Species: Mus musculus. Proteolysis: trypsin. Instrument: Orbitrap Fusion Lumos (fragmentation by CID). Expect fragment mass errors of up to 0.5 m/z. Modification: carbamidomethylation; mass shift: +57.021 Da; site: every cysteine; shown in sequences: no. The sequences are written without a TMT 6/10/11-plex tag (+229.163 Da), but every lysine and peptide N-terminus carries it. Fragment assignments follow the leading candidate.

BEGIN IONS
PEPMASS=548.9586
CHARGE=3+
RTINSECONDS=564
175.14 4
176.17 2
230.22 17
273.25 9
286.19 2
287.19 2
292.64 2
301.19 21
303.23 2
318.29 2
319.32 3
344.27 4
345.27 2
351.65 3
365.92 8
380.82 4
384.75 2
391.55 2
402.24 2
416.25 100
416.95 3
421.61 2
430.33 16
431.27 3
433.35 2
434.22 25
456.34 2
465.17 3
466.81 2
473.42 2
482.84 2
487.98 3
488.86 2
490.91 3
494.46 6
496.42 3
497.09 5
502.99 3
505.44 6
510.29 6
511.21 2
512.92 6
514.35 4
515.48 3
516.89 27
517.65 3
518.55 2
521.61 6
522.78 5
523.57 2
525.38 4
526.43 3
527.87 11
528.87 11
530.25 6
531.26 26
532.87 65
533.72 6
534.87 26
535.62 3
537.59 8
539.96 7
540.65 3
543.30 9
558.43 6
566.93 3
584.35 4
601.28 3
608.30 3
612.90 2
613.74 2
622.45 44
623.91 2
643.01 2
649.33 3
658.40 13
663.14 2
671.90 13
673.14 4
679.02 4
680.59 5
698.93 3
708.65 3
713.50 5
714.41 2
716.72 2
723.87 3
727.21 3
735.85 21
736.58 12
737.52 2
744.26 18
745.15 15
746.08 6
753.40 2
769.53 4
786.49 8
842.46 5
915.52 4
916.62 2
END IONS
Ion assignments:
175.14: y1
301.19: b3(2+) or y5(2+)
303.23: y2
365.92: b4(2+)
402.24: y3
430.33: b5(2+)
473.42: b2
530.25: y4
543.30: parent-18(3+)
622.45: b9(2+)
658.40: y6
671.90: b10(2+)
735.85: b11(2+)
786.49: y7
915.52: y8
916.62: y8+i
Peptide candidates:
1. SRQEEQGAQVQR (99%)
Modified residues: only the fixed ones
Molecular formula: C63[13C]4H114N23[15N]O24
Calculated mass: 1643.8542 Da
Precursor error: -0.2 ppm
Intensity explained: 23%
Backbone bonds with an ion: 8 of 11
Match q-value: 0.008
Protein match: Calcium-binding and coiled-coil domain-containing protein 1 (Calcoco1, Q8CGU1)
Position in protein: 305-316
Residues the ladder does not order: S1-R2, Q3-E4, G7-A8